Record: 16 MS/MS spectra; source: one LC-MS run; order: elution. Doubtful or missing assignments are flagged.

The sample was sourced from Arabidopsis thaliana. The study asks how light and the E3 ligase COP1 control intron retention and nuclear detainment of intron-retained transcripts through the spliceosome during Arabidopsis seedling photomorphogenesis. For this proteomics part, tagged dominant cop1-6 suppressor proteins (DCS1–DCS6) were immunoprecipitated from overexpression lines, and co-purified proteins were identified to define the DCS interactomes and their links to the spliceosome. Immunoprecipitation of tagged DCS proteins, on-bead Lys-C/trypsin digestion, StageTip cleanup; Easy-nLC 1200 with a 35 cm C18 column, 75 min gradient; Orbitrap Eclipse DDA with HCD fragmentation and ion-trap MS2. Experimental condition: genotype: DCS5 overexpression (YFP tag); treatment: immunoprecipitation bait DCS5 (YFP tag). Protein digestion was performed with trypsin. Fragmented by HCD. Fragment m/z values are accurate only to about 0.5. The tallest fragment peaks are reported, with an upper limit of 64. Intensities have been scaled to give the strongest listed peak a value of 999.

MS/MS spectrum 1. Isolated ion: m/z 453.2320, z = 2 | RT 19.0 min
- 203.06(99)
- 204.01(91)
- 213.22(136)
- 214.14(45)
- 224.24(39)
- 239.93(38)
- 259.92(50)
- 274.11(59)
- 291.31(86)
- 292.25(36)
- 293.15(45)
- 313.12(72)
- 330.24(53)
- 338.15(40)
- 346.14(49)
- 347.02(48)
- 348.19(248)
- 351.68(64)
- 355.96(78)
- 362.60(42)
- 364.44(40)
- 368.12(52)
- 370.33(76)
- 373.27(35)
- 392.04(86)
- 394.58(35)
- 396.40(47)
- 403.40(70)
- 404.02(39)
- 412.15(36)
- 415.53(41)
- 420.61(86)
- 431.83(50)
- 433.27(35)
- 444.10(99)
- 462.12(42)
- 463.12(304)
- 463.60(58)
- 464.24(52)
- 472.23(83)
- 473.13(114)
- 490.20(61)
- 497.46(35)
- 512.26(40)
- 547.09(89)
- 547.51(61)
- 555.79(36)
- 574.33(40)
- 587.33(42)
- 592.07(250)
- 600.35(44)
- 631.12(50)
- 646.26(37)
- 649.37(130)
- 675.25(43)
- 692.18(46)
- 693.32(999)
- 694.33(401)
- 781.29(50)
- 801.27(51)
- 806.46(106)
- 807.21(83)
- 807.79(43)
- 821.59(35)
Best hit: VITEDGSGK
Confidence: almost certain, 99%
Intensity explained: 50%
Cleavage: one end was not made by the enzyme
Fragment assignments: y3 at 291.31 | y4 at 348.19 | y5 at 463.12 | y6 at 592.07 | y7 at 693.32 | y8 at 806.46 | b2 at 213.22 | y3-NH3 at 274.11 | y4-H2O at 330.24 | y6-H2O at 574.33 | y7-H2O at 675.25 | precursor-H2O^2+ at 444.10 | y7 iso1 at 694.33

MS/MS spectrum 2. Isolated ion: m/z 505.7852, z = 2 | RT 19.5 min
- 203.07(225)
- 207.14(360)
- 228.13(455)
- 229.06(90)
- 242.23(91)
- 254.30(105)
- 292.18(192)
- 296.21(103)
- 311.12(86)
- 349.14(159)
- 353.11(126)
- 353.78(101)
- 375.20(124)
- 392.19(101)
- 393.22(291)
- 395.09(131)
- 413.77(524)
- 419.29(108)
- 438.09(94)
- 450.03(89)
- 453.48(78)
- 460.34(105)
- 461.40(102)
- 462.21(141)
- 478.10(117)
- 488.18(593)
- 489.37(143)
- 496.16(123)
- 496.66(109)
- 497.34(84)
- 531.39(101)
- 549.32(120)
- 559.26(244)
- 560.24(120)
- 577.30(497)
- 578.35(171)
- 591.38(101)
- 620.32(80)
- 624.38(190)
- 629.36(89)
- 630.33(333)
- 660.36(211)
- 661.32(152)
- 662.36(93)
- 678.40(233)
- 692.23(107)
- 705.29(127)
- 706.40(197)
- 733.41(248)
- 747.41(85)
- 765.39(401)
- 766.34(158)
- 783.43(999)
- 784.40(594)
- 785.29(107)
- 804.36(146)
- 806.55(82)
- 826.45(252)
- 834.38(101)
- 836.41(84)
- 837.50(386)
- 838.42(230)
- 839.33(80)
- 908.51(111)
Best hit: VKPGHTIATS
Confidence: almost certain, 98%
Intensity explained: 26%
Cleavage: one end was not made by the enzyme
Fragment assignments: y2 at 207.14 | y6 at 629.36 | y8 at 783.43 | b2 at 228.13 | b6 at 620.32 | b7 at 733.41 | b8 at 804.36 | b9^2+ at 453.48 | precursor-H2O^2+ at 496.66 | y8 iso1 at 784.40

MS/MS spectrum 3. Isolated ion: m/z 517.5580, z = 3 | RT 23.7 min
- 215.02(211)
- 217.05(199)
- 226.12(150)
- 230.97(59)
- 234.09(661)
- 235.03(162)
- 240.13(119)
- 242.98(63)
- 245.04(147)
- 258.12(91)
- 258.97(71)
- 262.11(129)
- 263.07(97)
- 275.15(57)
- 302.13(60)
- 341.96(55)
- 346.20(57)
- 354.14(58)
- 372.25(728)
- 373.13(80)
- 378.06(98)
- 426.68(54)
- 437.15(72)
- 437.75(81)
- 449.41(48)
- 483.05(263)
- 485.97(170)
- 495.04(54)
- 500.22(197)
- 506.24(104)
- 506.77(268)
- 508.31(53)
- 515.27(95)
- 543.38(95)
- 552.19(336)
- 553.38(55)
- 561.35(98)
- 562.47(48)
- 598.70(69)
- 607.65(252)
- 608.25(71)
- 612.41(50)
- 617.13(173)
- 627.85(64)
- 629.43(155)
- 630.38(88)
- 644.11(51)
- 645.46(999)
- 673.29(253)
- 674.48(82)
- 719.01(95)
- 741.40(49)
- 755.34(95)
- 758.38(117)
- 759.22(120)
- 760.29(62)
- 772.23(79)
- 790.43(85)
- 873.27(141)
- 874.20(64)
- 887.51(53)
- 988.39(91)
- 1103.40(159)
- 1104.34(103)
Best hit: NFGEDDDEEKPQK
Confidence: almost certain, 99%
Intensity explained: 55%
Cleavage: one end was not made by the enzyme
Fragment assignments: y2 at 275.15 | y3 at 372.25 | y4 at 500.22 | y5 at 629.43 | y6 at 758.38 | y7 at 873.27 | y7^2+ at 437.15 | y8 at 988.39 | y8^2+ at 495.04 | y9 at 1103.40 | y9^2+ at 552.19 | y10^2+ at 617.13 | y11^2+ at 645.46 | y12^2+ at 719.01 | b2 at 262.11 | y2-NH3 at 258.12 | y3-H2O at 354.14 | y5-NH3 at 612.41 | y6-NH3 at 741.40 | y9-H2O^2+ at 543.38 | b2-NH3 at 245.04 | b3-NH3 at 302.13 | a2 at 234.09 | y3 iso1 at 373.13 | y7 iso1 at 874.20 | y9 iso1 at 1104.34

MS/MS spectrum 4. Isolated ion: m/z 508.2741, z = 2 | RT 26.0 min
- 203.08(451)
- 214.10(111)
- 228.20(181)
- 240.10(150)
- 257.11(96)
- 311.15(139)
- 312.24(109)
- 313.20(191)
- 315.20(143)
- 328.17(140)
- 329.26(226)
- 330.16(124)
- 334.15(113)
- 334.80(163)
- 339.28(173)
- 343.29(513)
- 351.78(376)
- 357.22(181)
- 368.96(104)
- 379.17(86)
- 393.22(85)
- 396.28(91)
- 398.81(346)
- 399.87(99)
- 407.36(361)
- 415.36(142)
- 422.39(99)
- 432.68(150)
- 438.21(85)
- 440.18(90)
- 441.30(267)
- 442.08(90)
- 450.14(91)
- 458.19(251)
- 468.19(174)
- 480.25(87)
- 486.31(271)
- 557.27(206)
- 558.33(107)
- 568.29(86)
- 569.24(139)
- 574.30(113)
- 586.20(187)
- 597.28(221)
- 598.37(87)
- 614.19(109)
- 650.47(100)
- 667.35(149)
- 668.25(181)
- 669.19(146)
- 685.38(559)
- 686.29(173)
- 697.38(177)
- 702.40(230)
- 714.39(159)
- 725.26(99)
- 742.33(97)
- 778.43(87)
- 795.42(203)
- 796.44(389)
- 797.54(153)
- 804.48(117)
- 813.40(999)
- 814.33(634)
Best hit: VKEEAQQLA
Confidence: almost certain, 99%
Intensity explained: 44%
Cleavage: one end was not made by the enzyme
Fragment assignments: y2 at 203.08 | b2 at 228.20 | b3 at 357.22 | b4 at 486.31 | b5 at 557.27 | b6 at 685.38 | b6^2+ at 343.29 | b7 at 813.40 | b7^2+ at 407.36 | y3-H2O at 313.20 | b3-H2O at 339.28 | b6-H2O at 667.35 | b7-H2O at 795.42 | a3 at 329.26 | b6 iso1 at 686.29 | b7 iso1 at 814.33

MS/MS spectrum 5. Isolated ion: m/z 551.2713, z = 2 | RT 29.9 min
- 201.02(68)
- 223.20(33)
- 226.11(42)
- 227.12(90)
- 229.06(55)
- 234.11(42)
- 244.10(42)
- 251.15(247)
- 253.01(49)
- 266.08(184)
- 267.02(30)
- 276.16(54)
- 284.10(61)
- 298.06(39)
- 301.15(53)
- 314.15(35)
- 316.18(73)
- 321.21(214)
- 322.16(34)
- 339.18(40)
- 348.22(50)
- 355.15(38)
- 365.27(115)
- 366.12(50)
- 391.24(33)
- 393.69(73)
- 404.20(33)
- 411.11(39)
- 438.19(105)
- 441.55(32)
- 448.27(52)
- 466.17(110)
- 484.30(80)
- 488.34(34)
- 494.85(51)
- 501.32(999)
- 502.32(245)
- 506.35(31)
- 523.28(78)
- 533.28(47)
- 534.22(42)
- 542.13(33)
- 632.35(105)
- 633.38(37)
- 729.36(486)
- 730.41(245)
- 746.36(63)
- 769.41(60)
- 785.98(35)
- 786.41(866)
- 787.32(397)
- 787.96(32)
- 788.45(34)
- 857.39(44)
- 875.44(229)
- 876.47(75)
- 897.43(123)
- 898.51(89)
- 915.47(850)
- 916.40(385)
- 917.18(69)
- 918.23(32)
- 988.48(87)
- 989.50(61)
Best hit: SVEGPMPQTR
Confidence: almost certain, 99%
Intensity explained: 65%
Cleavage: one end was not made by the enzyme
Fragment assignments: y2 at 276.16 | y3 at 404.20 | y4 at 501.32 | y5 at 632.35 | y6 at 729.36 | y6^2+ at 365.27 | y7 at 786.41 | y7^2+ at 393.69 | y8 at 915.47 | b3 at 316.18 | y4-NH3 at 484.30 | y7-NH3 at 769.41 | y8-H2O at 897.43 | b4-H2O at 355.15 | y4 iso1 at 502.32 | y5 iso1 at 633.38 | y6 iso1 at 730.41 | y7 iso1 at 787.32 | y8-H2O iso1 at 898.51 | y8 iso1 at 916.40

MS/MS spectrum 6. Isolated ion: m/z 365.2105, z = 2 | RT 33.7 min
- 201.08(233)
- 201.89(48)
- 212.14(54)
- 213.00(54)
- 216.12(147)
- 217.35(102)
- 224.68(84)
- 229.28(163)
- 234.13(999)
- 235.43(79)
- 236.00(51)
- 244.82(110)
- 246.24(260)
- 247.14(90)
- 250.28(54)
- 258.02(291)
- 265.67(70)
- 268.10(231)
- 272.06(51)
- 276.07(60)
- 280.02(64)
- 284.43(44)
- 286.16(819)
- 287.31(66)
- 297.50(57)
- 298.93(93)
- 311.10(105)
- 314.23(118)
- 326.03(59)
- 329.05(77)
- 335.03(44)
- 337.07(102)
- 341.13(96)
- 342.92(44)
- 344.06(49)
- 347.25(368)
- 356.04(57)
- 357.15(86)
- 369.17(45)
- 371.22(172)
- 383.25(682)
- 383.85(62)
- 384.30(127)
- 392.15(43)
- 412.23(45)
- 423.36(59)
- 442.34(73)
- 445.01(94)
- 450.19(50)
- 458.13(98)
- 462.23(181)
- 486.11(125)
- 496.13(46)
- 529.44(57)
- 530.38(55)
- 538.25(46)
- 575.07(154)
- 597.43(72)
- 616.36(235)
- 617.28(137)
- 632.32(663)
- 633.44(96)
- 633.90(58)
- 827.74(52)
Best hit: PGLDLSK
Confidence: almost certain, 99%
Intensity explained: 38%
Fragment assignments: y2 at 234.13 | y3 at 347.25 | y4 at 462.23 | y6 at 632.32 | b3 at 268.10 | b4 at 383.25 | y2-H2O at 216.12 | b3-H2O at 250.28 | y6 iso1 at 633.44

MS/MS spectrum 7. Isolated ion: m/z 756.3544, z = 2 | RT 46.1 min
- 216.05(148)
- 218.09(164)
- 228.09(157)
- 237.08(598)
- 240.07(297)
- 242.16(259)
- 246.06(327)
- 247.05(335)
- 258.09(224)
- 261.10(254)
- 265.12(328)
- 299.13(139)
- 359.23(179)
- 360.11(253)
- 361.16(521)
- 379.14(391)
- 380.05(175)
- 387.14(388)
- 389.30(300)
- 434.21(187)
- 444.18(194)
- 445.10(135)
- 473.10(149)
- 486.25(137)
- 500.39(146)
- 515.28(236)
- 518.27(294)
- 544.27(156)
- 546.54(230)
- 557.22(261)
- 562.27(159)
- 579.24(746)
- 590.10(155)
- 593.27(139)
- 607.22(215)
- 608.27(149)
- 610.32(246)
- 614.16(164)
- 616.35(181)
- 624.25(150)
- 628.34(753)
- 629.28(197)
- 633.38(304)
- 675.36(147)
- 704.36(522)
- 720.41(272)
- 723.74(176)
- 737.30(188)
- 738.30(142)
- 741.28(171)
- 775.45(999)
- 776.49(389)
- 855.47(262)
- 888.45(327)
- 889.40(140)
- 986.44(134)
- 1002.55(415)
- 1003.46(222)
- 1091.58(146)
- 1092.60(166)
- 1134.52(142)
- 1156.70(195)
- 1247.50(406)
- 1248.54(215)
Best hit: YTNMNIAADEKIE
Confidence: almost certain, 99%
Intensity explained: 44%
Cleavage: one end was not made by the enzyme
Fragment assignments: y2 at 261.10 | y3 at 389.30 | y4 at 518.27 | y5 at 633.38 | y6 at 704.36 | y7 at 775.45 | y8 at 888.45 | y9 at 1002.55 | y11 at 1247.50 | b2 at 265.12 | b3 at 379.14 | b5 at 624.25 | b6 at 737.30 | b2-H2O at 247.05 | b3-H2O at 361.16 | b5-NH3 at 607.22 | a2 at 237.08 | y7 iso1 at 776.49 | y8 iso1 at 889.40 | y9 iso1 at 1003.46 | y11 iso1 at 1248.54

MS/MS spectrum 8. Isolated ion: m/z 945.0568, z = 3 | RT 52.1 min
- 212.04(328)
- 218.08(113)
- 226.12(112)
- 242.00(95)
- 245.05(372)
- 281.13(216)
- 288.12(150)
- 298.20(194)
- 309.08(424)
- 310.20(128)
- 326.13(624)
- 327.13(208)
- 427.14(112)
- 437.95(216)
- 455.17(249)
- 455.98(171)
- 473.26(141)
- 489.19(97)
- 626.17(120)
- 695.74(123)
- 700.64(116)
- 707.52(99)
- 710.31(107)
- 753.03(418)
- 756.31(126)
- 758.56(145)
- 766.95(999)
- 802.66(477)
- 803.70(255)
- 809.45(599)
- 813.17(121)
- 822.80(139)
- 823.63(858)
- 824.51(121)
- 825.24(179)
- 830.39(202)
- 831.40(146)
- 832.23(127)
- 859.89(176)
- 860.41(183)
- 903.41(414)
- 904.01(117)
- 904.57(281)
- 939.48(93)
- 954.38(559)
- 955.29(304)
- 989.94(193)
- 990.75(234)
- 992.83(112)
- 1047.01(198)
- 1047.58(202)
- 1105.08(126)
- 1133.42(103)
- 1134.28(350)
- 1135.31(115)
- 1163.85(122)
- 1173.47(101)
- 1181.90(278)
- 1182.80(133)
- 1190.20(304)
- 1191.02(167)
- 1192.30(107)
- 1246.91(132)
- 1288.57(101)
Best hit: N[-17.0265]NNENGDDATSDGEEDLDDLRVDEAK
Confidence: less likely, 25%
Alternatives: NN[-17.0265]NENGDDATSDGEEDLDDLRVDEAK [less likely, 25%]; NNN[-17.0265]ENGDDATSDGEEDLDDLRVDEAK [less likely, 25%]
The doubt is over which residue is modified.
Fragment assignments for the leading candidate: y2 at 218.08 | y5^2+ at 281.13 | y7 at 830.39 | y8^2+ at 473.26 | y10 at 1173.47 | y11 at 1288.57 | y14^2+ at 802.66 | y15^2+ at 859.89 | y16^2+ at 903.41 | y17^2+ at 954.38 | y18^2+ at 989.94 | y19^2+ at 1047.01 | y21^2+ at 1133.42 | y22^2+ at 1190.20 | b2 at 212.04 | b3 at 326.13 | b4 at 455.17 | b6 at 626.17 | b3-NH3 at 309.08 | a3 at 298.20 | a4 at 427.14

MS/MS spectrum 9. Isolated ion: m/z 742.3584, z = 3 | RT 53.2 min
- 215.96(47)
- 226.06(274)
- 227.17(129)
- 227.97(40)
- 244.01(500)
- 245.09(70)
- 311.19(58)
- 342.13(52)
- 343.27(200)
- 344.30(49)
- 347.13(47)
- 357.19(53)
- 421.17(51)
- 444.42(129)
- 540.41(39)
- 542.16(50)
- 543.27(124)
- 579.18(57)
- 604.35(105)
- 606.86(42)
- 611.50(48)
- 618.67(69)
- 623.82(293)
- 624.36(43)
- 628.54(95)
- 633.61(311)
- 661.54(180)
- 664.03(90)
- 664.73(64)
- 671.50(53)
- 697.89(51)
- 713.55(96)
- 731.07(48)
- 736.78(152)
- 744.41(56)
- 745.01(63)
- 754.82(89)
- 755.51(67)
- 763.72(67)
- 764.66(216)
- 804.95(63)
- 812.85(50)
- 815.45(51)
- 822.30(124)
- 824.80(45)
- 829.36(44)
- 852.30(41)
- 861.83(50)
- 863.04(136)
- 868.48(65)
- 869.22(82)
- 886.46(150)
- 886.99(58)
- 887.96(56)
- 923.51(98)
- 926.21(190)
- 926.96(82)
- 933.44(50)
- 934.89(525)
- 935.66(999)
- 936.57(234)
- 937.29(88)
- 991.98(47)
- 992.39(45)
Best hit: ENLPEDFDWRDHGAVTPVK
Confidence: almost certain, 99%
Intensity explained: 44%
Cleavage: one end was not made by the enzyme
Fragment assignments: y3 at 343.27 | y4 at 444.42 | y5 at 543.27 | y7 at 671.50 | y9 at 923.51 | y10^2+ at 540.41 | y11^2+ at 633.61 | y13^2+ at 764.66 | y14^2+ at 822.30 | y15^2+ at 886.46 | y16^2+ at 934.89 | y16^3+ at 623.82 | y17^3+ at 661.54 | b2 at 244.01 | b3 at 357.19 | b16^3+ at 628.54 | b2-H2O at 226.06

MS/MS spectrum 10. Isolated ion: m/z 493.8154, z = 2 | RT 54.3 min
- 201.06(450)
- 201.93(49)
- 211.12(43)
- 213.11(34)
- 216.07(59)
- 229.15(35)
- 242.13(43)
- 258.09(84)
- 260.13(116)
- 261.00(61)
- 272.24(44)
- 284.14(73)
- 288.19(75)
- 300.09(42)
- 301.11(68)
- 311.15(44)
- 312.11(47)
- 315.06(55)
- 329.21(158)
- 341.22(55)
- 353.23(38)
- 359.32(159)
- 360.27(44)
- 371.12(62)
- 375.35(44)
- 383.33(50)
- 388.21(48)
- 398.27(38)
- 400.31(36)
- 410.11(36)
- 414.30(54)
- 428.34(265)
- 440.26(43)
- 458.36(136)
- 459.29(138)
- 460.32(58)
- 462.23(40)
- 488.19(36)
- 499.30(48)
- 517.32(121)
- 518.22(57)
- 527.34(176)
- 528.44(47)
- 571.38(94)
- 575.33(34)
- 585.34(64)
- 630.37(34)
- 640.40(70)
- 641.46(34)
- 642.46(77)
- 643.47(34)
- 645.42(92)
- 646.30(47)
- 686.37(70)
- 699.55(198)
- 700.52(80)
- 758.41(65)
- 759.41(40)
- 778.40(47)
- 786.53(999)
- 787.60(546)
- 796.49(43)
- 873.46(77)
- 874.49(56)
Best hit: SLSGAIVVLK
Confidence: almost certain, 99%
Intensity explained: 51%
Cleavage: one end was not made by the enzyme
Fragment assignments: y3 at 359.32 | y4 at 458.36 | y5 at 571.38 | y6 at 642.46 | y7 at 699.55 | y8 at 786.53 | b2 at 201.06 | b3 at 288.19 | y3-H2O at 341.22 | b5-H2O at 398.27 | a5 at 388.21 | a3 or y2 at 260.13 | y3 iso1 at 360.27 | y6 iso1 at 643.47 | y7 iso1 at 700.52 | y8 iso1 at 787.60

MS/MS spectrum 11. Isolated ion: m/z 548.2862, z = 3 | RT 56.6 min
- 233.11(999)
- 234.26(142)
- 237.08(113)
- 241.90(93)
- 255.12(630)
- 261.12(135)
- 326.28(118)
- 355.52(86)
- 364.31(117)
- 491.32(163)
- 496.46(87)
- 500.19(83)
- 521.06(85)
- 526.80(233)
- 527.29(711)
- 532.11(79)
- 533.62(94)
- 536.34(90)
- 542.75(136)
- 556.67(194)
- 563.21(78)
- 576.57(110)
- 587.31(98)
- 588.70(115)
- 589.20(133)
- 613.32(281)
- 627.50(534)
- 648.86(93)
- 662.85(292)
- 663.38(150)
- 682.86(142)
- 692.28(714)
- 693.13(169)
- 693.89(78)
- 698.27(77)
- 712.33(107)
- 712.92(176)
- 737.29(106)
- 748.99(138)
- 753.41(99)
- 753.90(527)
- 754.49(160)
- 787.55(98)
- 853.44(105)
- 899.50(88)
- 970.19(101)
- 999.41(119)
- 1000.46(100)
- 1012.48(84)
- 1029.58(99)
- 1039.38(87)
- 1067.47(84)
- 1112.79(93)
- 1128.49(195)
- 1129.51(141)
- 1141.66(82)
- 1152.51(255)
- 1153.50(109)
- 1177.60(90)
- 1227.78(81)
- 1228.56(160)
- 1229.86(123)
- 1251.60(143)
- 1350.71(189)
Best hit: M[+15.9949]LETSLRDVDLVVH
Confidence: about even, 50%
Fragment assignments: y2 at 255.12 | y9^2+ at 533.62 | y10 at 1152.51 | y11^2+ at 627.50 | y12^2+ at 692.28 | b2 at 261.12 | b4 at 491.32 | b10^2+ at 589.20 | y2-H2O at 237.08 | a2 at 233.11 | y6-H2O or a6 at 663.38 | y10 iso1 at 1153.50

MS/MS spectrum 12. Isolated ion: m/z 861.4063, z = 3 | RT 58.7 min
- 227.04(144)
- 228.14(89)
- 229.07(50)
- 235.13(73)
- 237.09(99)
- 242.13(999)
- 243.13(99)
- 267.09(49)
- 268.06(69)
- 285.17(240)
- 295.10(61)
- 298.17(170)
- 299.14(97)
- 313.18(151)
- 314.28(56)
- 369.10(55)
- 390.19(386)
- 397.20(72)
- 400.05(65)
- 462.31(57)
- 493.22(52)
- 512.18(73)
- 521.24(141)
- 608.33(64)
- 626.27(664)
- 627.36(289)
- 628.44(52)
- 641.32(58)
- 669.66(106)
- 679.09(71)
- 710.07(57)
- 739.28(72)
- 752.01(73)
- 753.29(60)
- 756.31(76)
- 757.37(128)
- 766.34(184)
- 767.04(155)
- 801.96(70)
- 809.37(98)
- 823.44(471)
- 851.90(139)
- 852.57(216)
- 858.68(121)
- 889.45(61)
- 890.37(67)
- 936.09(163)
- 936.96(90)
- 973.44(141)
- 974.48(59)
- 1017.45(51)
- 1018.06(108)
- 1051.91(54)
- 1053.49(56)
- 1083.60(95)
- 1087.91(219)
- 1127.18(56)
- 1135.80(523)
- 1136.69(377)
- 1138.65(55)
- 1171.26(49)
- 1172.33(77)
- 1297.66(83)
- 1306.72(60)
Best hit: AGLAPAEVDEDGKEINPHIPEYMS
Confidence: highly likely, 90%
Intensity explained: 35%
Cleavage: one end was not made by the enzyme
Fragment assignments: y2 at 237.09 | y3 at 400.05 | y5 at 626.27 | y6 at 739.28 | y8 at 973.44 | y20^2+ at 1135.80 | y21^2+ at 1171.26 | b3 at 242.13 | b4 at 313.18 | y5-H2O at 608.33 | b4-H2O at 295.10 | a4 at 285.17 | y8 iso1 at 974.48

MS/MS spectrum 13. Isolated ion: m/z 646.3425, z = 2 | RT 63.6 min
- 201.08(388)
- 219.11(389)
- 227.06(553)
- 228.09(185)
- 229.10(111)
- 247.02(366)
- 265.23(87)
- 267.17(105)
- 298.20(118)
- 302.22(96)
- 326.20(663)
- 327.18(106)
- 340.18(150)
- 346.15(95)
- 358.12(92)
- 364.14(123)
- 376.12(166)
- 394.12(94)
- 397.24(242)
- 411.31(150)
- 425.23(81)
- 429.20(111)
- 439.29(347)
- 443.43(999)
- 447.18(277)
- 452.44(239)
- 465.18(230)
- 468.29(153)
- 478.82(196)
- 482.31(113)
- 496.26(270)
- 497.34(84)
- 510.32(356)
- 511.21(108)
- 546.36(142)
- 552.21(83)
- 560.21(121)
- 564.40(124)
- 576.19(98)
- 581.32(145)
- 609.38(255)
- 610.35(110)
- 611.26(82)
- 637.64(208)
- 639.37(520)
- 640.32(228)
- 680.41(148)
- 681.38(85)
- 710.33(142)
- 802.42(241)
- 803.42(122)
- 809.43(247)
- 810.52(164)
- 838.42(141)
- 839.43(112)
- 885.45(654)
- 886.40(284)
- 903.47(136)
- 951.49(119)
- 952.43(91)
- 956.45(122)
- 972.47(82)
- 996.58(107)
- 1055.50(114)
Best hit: VAPEVIAEYTVT
Confidence: almost certain, 99%
Intensity explained: 23%
Cleavage: one end was not made by the enzyme
Fragment assignments: y2 at 219.11 | b4 at 397.24 | b5 at 496.26 | b6 at 609.38 | b7 at 680.41 | b8 at 809.43 | b9 at 972.47 | y2-H2O at 201.08 | y4-H2O at 465.18 | b10-H2O at 1055.50 | a5 at 468.29 | b5 iso1 at 497.34 | b6 iso1 at 610.35 | b7 iso1 at 681.38 | b8 iso1 at 810.52

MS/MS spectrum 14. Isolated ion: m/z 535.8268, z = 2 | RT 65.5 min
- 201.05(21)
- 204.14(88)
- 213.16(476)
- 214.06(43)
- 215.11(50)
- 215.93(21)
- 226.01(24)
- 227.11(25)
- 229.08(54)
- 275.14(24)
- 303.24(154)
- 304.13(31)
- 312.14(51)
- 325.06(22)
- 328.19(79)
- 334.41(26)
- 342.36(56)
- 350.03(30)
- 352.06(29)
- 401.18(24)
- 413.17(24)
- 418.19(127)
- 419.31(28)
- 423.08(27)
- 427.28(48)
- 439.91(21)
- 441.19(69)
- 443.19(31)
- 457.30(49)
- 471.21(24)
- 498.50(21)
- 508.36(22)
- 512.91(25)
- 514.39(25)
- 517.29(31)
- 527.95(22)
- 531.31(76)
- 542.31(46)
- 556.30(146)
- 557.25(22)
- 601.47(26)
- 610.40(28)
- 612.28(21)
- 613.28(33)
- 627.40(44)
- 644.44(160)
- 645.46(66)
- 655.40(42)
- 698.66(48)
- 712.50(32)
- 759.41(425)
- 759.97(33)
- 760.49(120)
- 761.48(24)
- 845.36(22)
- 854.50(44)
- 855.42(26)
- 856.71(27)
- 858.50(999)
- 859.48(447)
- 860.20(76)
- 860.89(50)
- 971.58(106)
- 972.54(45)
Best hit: VIVDLLDVGK
Confidence: almost certain, 99%
Intensity explained: 65%
Cleavage: one end was not made by the enzyme
Fragment assignments: y2 at 204.14 | y3 at 303.24 | y4 at 418.19 | y5 at 531.31 | y6 at 644.44 | y7 at 759.41 | y8 at 858.50 | y9 at 971.58 | b2 at 213.16 | b3 at 312.14 | b4 at 427.28 | y4-NH3 at 401.18 | y6-NH3 at 627.40 | y4 iso1 at 419.31 | y6 iso1 at 645.46 | y8 iso1 at 859.48 | y9 iso1 at 972.54

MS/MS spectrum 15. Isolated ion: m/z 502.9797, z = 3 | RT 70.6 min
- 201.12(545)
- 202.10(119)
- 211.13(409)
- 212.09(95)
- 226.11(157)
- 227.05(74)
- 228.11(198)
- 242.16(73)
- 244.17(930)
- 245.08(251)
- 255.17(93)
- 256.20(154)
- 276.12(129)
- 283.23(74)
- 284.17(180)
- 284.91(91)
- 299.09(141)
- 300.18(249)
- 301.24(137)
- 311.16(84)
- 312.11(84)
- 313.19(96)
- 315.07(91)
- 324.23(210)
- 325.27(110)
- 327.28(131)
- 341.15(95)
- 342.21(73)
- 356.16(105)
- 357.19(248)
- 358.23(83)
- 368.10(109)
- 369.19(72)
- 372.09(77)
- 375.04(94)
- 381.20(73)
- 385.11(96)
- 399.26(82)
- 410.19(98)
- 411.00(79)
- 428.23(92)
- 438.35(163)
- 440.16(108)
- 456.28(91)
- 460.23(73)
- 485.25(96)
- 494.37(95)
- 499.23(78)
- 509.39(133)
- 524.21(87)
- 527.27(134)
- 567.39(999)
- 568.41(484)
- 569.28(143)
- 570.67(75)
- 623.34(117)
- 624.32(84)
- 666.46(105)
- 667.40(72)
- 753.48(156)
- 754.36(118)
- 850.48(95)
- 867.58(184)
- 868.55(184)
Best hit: SIVVGAINSVPLLPK
Confidence: almost certain, 99%
Intensity explained: 45%
Cleavage: one end was not made by the enzyme
Fragment assignments: y2 at 244.17 | y3 at 357.19 | y5 at 567.39 | y6 at 666.46 | y7 at 753.48 | y8 at 867.58 | b2 at 201.12 | b3 at 300.18 | b4 at 399.26 | b5 at 456.28 | b6 at 527.27 | y2-H2O at 226.11 | b4-H2O at 381.20 | a6 at 499.23 | y3 iso1 at 358.23 | y5 iso1 at 568.41

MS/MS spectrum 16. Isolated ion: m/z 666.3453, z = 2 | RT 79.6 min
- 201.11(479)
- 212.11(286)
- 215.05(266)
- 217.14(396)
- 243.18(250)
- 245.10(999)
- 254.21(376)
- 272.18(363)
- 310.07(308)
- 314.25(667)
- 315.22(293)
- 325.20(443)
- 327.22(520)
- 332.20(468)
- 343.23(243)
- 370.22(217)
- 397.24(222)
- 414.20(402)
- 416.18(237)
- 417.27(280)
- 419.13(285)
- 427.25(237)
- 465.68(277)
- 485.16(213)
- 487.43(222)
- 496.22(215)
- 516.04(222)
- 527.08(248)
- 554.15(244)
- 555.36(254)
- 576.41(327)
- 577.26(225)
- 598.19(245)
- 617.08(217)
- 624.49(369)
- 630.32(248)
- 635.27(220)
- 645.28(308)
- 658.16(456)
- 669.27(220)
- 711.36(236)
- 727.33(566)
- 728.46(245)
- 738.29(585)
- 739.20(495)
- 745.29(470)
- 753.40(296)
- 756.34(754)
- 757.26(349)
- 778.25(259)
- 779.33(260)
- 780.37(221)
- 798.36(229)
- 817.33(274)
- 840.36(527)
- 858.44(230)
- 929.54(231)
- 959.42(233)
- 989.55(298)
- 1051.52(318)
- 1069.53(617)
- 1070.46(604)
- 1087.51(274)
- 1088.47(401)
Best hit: LASAPNDSPFSLL
Confidence: almost certain, 99%
Intensity explained: 28%
Cleavage: one end was not made by the enzyme
Fragment assignments: y2 at 245.10 | y3 at 332.20 | y5 at 576.41 | y7 at 778.25 | y9 at 989.55 | b3 at 272.18 | b4 at 343.23 | b6 at 554.15 | b7 at 669.27 | b8 at 756.34 | b11 at 1087.51 | b3-H2O at 254.21 | b4-H2O at 325.20 | b8-H2O at 738.29 | b8 iso1 at 757.26